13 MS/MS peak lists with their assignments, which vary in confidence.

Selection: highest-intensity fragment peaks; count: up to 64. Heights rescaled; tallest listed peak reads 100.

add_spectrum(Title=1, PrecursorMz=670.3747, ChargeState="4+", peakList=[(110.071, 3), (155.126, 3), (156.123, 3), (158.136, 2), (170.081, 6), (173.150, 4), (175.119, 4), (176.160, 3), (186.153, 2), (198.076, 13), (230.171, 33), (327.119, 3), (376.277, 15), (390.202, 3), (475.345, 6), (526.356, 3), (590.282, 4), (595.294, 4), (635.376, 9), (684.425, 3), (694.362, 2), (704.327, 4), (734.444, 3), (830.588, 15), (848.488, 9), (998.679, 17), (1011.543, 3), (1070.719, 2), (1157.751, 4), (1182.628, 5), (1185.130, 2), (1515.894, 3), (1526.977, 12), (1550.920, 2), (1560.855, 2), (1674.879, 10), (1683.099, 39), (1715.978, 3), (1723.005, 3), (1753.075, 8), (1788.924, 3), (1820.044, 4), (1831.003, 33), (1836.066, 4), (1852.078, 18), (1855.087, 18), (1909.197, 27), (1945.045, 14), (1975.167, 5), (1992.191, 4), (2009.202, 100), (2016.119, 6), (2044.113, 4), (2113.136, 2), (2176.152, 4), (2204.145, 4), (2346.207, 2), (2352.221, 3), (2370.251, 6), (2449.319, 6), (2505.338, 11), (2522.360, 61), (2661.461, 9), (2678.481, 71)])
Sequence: [TMT6plex]-C[Carbamidomethyl]AENPK[TMT6plex]K[TMT6plex]AEDNVC[Carbamidomethyl]VK[TMT6plex]
Confidence in the match: confident, 99%
Other candidates: none in contention
Error: -0.2 ppm | Order not shown by the fragments: A2-E3, P5-K7, A8-E9
Labelled peaks: parent = 2678.481; b10 = 1831.003; tag ion = 230.171; y1 = 376.277; b11 = 1945.045; y5 = 848.488; y3 = 635.376; a12 = 2016.119; y2 = 475.345; y11 = 1975.167; b4 = 704.327; b3 = 590.282; b12 = 2044.113; a13 = 2176.152; b13 = 2204.145; b1 = 390.202; b9 = 1715.978; b7 = 1515.894; y4 = 734.444

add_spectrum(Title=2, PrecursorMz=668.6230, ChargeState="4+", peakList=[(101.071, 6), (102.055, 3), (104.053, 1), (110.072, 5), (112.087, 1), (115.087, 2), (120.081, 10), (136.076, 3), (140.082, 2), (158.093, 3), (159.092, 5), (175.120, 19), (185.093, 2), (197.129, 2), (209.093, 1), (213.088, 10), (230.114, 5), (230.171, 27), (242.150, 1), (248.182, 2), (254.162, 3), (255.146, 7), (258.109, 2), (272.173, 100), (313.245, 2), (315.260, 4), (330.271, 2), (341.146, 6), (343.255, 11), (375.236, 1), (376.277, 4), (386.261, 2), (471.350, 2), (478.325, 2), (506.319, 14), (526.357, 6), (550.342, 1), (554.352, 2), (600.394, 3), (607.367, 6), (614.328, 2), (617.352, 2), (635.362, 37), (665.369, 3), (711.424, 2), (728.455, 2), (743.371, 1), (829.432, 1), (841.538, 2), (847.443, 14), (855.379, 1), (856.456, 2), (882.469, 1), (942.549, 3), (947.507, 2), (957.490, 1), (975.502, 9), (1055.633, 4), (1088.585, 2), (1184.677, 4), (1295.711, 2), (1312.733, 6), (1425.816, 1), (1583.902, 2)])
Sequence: [TMT6plex]-LYEPDQLQELK[TMT6plex]IENLDPR
Confidence in the match: confident, 99%
Other candidates: none in contention
Error: -0.2 ppm | Order not shown by the fragments: P4-D5, Q8-L10, N14-D16
Labelled peaks: y2 = 272.173; b3 = 635.362; tag ion = 230.171; y1 = 175.120; b5 = 847.443; b2 = 506.319; b1 = 343.255; PD internal = 213.088; b6 = 975.502; y2-NH3 = 255.146; Q immonium = 101.071; PDQ internal = 341.146; y8^2+ = 607.367; QE-CO internal = 230.114; a1 = 315.260; Y immonium = 136.076; ELK[TMT6plex] internal = 600.394; E immonium = 102.055; y2-H2O = 254.162; y1-NH3 = 158.093; LK[TMT6plex] internal = 471.350; PD-CO internal = 185.093; QELK[TMT6plex] internal = 728.455; a6 = 947.507; b7 = 1088.585; QE internal = 258.109; a2 = 478.325; y11 = 1583.902; b3-H2O = 617.352; y7 = 856.456; y5 = 614.328; QL internal = 242.150; b5-H2O = 829.432; R-NH3 immonium = 112.087; b6-H2O = 957.490; y6 = 743.371

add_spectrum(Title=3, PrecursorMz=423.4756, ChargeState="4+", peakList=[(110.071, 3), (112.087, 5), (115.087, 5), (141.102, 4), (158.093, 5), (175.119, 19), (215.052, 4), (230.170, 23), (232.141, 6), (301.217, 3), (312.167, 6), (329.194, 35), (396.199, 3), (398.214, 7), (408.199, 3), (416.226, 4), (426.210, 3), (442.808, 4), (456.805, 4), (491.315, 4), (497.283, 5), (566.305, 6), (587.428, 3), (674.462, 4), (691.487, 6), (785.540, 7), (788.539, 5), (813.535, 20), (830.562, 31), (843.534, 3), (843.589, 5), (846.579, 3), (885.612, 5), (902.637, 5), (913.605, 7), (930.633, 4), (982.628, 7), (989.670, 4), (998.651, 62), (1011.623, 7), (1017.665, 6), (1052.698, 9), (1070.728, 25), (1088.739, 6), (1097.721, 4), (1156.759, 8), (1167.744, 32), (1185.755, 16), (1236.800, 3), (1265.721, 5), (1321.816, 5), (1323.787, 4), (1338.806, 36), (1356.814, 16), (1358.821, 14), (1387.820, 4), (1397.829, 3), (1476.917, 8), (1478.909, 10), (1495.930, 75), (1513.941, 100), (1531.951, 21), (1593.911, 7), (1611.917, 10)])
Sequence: [TMT6plex]-K[TMT6plex]SRVS[Phospho]VS[Phospho]PGR
Confidence in the match: confident, 99%
Other candidates: none in contention
Error: -0.1 ppm | Order not shown by the fragments: V4-S7
Labelled peaks: b5-H3PO4 = 998.651; y3 = 329.194; b3 = 830.562; tag ion = 230.170; b3-NH3 = 813.535; y1 = 175.119; y4-H3PO4 = 398.214; y3-NH3 = 312.167; y2 = 232.141; R-NH3 immonium = 112.087; y1-NH3 = 158.093; y5-H3PO4 = 497.283; b6-H3PO4 = 1097.721; b2 = 674.462; b4-NH3^2+ = 456.805; b1 = 587.428

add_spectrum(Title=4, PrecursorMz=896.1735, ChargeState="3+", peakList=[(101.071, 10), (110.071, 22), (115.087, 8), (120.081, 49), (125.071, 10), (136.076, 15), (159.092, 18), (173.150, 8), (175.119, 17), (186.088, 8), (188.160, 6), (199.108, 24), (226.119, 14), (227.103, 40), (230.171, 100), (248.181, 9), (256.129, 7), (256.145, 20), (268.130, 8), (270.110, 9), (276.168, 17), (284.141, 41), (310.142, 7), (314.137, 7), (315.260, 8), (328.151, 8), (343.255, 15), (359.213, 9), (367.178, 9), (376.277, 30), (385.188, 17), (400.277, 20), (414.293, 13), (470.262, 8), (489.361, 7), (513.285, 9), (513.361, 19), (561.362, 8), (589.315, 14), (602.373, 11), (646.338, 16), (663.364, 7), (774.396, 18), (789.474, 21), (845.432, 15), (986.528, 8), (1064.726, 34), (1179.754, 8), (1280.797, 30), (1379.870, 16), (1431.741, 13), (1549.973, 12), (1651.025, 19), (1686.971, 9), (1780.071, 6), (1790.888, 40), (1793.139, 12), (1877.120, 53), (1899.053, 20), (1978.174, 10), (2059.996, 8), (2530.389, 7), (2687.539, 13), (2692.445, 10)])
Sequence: [TMT6plex]-LAFLDPDTGK[TMT6plex]LTGGSFTMK[TMT6plex]
Confidence in the match: probable, 90%
Other candidates: none in contention
Error: -1.2 ppm | Order not shown by the fragments: L4-D5, P6-M18
Labelled peaks: tag ion = 230.171; F immonium = 120.081; y1 = 376.277; b5 = 789.474; b1 = 343.255; b2 = 414.293; b3 = 561.362; a1 = 315.260

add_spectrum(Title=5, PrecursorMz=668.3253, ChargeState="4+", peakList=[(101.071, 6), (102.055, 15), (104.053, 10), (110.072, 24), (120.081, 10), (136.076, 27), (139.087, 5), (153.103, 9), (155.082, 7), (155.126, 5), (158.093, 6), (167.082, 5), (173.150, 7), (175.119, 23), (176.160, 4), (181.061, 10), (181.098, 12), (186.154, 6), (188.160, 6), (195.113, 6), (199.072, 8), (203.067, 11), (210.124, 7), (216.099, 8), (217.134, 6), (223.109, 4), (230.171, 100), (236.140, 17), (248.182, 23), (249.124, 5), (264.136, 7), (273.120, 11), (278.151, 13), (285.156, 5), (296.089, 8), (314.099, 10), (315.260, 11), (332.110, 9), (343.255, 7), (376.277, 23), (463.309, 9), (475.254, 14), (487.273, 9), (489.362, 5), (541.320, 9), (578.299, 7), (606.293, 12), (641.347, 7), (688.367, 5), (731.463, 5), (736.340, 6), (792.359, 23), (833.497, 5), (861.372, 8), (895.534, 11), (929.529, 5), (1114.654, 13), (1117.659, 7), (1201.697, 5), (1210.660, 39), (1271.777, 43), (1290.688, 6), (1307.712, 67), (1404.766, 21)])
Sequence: [Acetyl]-SSDASQGVITT[Phospho]PPPPSMPHK[TMT6plex]ER
Confidence in the match: possible, 55%
Other candidates: [Acetyl]-SSDASQGVIT[Phospho]TPPPPSMPHK[TMT6plex]ER [unlikely, 15%]; [Acetyl]-SSDAS[Phospho]QGVITTPPPPSMPHK[TMT6plex]ER [unlikely, 15%]; something else [unlikely, 15%]
Labelled peaks under the best match: tag ion = 230.171; y9 = 1307.712; y8 = 1210.660; H immonium = 110.072; y1 = 175.119; y10 = 1404.766; a1 = 102.055; y5 = 895.534; SQG internal = 273.120; b3-H2O = 314.099; M immonium = 104.053; b3 = 332.110; b2-H2O = 199.072; y1-NH3 = 158.093; Q immonium = 101.071; y9-NH3 = 1290.688; QGV internal = 285.156

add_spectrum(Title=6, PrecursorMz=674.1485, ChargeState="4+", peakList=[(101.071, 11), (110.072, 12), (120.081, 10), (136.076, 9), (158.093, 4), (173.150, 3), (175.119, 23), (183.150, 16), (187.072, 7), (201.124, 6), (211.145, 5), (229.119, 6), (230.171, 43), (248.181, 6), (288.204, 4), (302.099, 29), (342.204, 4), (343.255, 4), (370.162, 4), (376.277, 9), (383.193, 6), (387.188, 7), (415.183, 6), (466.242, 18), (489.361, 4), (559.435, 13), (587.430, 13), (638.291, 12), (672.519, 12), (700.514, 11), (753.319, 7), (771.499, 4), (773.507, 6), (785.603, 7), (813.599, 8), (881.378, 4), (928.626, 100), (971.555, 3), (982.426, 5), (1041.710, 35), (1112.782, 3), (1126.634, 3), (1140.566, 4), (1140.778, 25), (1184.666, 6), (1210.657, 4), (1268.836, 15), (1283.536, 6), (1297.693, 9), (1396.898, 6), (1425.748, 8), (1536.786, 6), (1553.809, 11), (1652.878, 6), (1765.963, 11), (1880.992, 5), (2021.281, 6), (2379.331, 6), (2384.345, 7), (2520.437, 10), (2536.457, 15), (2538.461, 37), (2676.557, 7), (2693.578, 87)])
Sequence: [TMT6plex]-K[TMT6plex]LLDLVQQSC[Carbamidomethyl]NYK[TMT6plex]QLR
Confidence in the match: confident, 99%
Other candidates: none in contention
Error: -0.7 ppm | Order not shown by the fragments: C10-Q14
Labelled peaks: b4 = 928.626; parent = 2693.578; tag ion = 230.171; b5 = 1041.710; b6 = 1140.778; y1 = 175.119; b7 = 1268.836; b1 = 587.430; a1 = 559.435; a2 = 672.519; b2 = 700.514; y10 = 1553.809; y12 = 1765.963; Q immonium = 101.071; y8 = 1297.693; Y immonium = 136.076; y9 = 1425.748; b3 = 813.599; a3 = 785.603; y10-NH3 = 1536.786; y11 = 1652.878; LD-CO internal = 201.124; LD internal = 229.119; b8 = 1396.898; y13 = 1880.992; y2 = 288.204; LLD internal = 342.204; y1-NH3 = 158.093; y7 = 1210.657; a6 = 1112.782

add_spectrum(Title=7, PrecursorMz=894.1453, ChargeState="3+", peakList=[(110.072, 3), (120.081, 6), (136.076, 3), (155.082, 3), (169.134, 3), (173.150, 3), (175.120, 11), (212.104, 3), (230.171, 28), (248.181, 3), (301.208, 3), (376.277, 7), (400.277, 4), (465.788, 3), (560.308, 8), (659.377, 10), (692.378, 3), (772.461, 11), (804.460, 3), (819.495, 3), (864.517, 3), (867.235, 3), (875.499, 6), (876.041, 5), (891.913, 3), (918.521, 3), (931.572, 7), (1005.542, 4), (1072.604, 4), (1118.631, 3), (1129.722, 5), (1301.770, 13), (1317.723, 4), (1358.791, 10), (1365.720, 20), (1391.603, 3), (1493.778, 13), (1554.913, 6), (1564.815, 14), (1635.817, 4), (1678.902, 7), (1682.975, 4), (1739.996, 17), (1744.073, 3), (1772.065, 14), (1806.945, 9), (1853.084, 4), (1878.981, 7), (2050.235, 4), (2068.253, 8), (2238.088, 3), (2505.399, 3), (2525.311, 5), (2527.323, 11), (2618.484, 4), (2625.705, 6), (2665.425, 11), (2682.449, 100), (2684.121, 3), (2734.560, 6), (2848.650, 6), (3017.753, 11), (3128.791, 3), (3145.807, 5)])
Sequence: [TMT6plex]-VEK[TMT6plex]DTMSDQALEALSASLGTR
Confidence in the match: possible, 60%
Other candidates: something else [possible, 40%]
Labelled peaks: tag ion = 230.171; y1 = 175.120; y9 = 875.499; y8 = 804.460; b4^2+ = 465.788

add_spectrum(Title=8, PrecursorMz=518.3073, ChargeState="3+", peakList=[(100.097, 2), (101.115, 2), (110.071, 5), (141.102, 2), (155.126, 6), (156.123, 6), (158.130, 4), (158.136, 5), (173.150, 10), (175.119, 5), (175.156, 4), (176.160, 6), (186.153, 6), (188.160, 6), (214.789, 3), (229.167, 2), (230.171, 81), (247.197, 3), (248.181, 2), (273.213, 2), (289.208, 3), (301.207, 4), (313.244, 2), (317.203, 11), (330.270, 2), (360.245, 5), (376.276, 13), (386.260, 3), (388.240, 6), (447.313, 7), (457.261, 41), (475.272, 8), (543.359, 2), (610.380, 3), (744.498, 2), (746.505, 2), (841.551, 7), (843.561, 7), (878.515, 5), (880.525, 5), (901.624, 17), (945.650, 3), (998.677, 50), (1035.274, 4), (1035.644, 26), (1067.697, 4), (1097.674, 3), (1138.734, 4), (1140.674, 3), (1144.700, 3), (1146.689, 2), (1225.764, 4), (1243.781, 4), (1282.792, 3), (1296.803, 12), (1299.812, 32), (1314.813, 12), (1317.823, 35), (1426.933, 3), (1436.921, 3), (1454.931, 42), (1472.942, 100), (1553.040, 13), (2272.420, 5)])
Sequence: [TMT6plex]-SAS[Phospho]PPK[TMT6plex]AK[TMT6plex]
Confidence in the match: confident, 99%
Other candidates: none in contention
Error: +0.4 ppm | Order not shown by the fragments: P5-K6
Labelled peaks: tag ion = 230.171; y5 = 998.677; b3-H3PO4 = 457.261; y4 = 901.624; y1 = 376.276; b1 = 317.203; y2 = 447.313; b2 = 388.240; a2 = 360.245; y6-H3PO4 = 1067.697; y7-H3PO4 = 1138.734; a1 = 289.208

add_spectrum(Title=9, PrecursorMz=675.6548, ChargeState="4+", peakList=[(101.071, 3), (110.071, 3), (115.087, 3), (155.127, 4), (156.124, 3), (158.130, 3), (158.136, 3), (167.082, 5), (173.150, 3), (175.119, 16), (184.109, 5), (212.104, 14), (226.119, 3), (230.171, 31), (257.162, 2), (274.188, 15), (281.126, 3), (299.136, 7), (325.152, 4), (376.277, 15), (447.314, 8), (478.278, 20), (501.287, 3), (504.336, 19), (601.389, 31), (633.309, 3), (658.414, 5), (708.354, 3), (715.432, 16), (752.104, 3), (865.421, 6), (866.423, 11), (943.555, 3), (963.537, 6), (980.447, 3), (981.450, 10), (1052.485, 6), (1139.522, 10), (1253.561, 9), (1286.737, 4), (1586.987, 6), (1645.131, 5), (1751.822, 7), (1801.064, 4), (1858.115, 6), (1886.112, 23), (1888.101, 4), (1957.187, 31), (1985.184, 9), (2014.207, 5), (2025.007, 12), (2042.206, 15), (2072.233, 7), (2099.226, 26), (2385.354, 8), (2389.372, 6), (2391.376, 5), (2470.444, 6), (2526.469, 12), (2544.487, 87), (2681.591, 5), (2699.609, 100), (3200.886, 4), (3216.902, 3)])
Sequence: [TMT6plex]-LLVC[Carbamidomethyl]QVC[Carbamidomethyl]IK[TMT6plex]LADINGPAK[TMT6plex]
Confidence in the match: probable, 90%
Other candidates: none in contention
Error: +2.0 ppm | Order not shown by the fragments: L1-C4, Q5-A11, D12-I13, G15-P16
Labelled peaks: parent = 2699.609; tag ion = 230.171; y4 = 601.389; a13 = 1957.187; b14 = 2099.226; b4 = 715.432; y1 = 376.277; b13 = 1985.184; y2 = 447.314; y7 = 943.555; Q immonium = 101.071

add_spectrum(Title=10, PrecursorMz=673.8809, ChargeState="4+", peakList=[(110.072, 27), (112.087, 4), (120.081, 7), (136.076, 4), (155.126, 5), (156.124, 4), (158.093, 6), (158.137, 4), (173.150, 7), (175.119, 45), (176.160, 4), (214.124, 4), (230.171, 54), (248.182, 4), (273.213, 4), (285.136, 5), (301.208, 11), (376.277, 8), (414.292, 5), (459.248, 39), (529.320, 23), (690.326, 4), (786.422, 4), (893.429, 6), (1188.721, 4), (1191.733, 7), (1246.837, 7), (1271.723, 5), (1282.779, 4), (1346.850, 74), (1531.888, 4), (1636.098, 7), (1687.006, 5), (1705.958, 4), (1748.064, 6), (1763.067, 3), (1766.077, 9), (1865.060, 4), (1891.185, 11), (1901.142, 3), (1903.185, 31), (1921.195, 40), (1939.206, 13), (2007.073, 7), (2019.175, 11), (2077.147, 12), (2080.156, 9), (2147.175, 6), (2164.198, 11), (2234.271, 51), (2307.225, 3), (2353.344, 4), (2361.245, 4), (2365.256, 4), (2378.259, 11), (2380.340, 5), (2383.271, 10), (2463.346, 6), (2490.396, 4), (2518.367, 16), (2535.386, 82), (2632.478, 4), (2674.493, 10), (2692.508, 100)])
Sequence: [TMT6plex]-AIDQEEK[TMT6plex]GK[TMT6plex]ITFADFHR
Confidence in the match: confident, 99%
Other candidates: none in contention
Error: -0.3 ppm | Order not shown by the fragments: Q4-E5, E6-K9, F12-D14, F15-H16
Labelled peaks: parent = 2692.508; tag ion = 230.171; b14 = 2234.271; y1 = 175.119; y3 = 459.248; H immonium = 110.072; b3 = 529.320; y14 = 2164.198; b1 = 301.208; F immonium = 120.081; y14-NH3 = 2147.175; y1-NH3 = 158.093; y7 = 893.429; b2 = 414.292; b9 = 1687.006; a1 = 273.213; b5 = 786.422; R-NH3 immonium = 112.087; b11 = 1901.142

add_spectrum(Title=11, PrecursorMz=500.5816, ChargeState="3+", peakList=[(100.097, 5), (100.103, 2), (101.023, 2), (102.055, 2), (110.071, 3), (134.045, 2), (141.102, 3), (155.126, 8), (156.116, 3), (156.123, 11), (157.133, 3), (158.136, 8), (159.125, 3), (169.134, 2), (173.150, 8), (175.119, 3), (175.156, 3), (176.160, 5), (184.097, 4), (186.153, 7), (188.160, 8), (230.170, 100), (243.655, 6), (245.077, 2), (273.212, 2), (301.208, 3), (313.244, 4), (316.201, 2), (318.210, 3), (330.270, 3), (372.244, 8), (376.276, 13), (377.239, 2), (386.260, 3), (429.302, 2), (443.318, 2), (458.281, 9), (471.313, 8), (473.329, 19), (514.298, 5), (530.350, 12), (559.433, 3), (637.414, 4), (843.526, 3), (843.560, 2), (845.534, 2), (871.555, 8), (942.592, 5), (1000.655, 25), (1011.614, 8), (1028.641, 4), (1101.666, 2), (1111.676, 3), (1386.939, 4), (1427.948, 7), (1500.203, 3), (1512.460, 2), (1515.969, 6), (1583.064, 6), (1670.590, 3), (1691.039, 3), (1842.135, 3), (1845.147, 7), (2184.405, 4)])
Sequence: [TMT6plex]-FHK[TMT6plex]AS[Phospho]QED
Confidence in the match: probable, 90%
Other candidates: none in contention
Error: +0.4 ppm | Order not shown by the fragments: S5-E7
Labelled peaks: tag ion = 230.170; b3 = 871.555; b5-H3PO4 = 1011.614; b2 = 514.298; b4 = 942.592; H immonium = 110.071; a3 = 843.560; y1 = 134.045; y2-H2O = 245.077; b1 = 377.239; E immonium = 102.055

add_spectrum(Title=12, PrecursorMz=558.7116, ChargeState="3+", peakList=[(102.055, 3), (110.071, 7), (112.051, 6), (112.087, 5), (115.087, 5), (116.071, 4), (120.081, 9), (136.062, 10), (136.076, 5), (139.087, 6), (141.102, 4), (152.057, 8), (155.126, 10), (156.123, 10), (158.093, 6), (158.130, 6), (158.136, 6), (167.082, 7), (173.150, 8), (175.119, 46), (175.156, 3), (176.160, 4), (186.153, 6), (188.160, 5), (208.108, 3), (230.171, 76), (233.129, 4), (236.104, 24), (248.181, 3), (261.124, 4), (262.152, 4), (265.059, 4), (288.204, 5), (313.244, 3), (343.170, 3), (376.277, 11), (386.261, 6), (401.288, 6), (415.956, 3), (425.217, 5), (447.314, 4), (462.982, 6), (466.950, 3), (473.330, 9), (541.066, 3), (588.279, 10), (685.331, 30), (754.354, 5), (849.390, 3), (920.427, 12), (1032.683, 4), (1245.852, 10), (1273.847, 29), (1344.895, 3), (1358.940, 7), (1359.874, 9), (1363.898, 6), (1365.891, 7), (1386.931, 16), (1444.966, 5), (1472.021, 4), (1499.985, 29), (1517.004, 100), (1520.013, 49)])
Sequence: [TMT6plex]-K[TMT6plex]K[TMT6plex]LSELLR
Confidence in the match: probable, 85%
Other candidates: something else [unlikely, 15%]
Error: -2.5 ppm | Order not shown by the fragments: K1-E5
Labelled peaks: tag ion = 230.171; y1 = 175.119; b5 = 1273.847; b6 = 1386.931; a5 = 1245.852; a6 = 1358.940; y3 = 401.288; y1-NH3 = 158.093; R-NH3 immonium = 112.087; y2 = 288.204; E immonium = 102.055

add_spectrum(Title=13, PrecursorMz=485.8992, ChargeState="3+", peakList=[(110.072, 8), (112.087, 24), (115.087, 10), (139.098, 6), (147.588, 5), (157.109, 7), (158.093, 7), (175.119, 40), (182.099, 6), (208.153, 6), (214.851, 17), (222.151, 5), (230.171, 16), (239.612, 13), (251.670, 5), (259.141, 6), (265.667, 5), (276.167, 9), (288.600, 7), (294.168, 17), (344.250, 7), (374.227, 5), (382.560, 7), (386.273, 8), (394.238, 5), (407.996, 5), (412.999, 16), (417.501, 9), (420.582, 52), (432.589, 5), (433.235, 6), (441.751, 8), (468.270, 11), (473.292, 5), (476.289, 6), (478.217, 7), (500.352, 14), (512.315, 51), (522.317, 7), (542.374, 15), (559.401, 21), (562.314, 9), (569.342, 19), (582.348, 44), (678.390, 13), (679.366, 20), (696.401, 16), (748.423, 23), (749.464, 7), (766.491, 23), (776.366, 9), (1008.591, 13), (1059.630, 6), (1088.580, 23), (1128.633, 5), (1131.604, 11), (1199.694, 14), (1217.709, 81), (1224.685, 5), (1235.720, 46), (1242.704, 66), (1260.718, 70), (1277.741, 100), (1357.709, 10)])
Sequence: [TMT6plex]-RGS[Phospho]PS[Phospho]PPRGR
Confidence in the match: confident, 99%
Other candidates: none in contention
Error: +0.7 ppm | Order not shown by the fragments: S3-S5, P6-G9
Labelled peaks: b3-H3PO4 = 512.315; y5 = 582.348; y1 = 175.119; R-NH3 immonium = 112.087; y7-H3PO4 = 748.423; tag ion = 230.171; y4-NH3 = 468.270; b5-H3PO4 = 776.366; b1 = 386.273; y1-NH3 = 158.093; y1-H2O = 157.109; b2^2+ = 222.151

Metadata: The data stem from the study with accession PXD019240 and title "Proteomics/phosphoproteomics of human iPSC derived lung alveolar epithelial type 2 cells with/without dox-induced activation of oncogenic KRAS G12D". organism=Homo sapiens. Digestion protease: trypsin. Instrument of acquisition: Q Exactive HF-X. Charge deconvolution was applied to those fragments whose charge was readable.